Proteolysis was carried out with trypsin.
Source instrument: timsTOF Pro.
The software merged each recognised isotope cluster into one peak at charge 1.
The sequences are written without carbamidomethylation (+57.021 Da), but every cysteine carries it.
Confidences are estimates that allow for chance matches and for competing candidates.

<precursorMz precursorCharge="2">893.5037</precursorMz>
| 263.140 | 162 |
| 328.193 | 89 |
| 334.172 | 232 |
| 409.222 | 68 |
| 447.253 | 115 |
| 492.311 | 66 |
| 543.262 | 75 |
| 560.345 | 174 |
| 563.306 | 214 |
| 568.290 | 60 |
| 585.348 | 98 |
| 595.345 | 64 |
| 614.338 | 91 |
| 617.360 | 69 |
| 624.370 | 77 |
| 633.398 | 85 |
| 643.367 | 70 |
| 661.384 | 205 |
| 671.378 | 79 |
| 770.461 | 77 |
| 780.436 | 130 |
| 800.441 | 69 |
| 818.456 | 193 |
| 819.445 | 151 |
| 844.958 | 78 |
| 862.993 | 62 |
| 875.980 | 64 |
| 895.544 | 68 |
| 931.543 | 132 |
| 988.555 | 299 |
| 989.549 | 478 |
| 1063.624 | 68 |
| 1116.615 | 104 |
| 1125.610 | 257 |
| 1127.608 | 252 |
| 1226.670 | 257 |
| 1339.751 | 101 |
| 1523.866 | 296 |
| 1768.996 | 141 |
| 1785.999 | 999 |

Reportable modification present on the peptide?
None.

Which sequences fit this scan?
VYAILTHGIFSGPAIAR (99%)

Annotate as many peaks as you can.
263.140 = b2; 334.172 = b3; 409.222 = internal-LTHG; 447.253 = b4; 560.345 = b5; 563.306 = y11^2; 633.398 = a6; 661.384 = b6; 671.378 = y7; 780.436 = b7-H2O; 800.441 = y8-H2O; 818.456 = y8; 931.543 = y9; 988.555 = y10; 1125.610 = y11; 1226.670 = y12; 1339.751 = y13; 1523.866 = y15; 1785.999 = p

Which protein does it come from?
ribose-phosphate diphosphokinase (Prps1l1, Q32M04), residues 244 to 260.

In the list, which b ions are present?
b2, b3, b4, b5 and b6.

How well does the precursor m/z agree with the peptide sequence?
Calc. m/z 893.5041, error -0.5 ppm.

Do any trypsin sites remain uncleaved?
No, none.